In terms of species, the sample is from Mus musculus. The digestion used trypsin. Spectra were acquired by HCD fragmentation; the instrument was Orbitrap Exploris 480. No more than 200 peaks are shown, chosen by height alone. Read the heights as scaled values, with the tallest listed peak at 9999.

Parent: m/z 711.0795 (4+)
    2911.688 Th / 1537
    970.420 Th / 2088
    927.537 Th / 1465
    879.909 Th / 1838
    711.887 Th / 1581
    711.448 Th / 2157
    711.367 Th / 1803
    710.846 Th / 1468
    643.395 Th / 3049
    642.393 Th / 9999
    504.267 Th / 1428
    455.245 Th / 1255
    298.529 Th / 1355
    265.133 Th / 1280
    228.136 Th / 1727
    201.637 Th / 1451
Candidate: DAQM[Oxidation]VHSNALNEDTQDELGDPRLEK (60%)
Precursor neutral mass: 2840.289 Da
Explained peaks:
* 642.39 = y5
* 643.40 = y5 M+1
* 970.42 = b9
* 879.91 = y15^2
* 228.14 = internal LN
* 927.54 = y8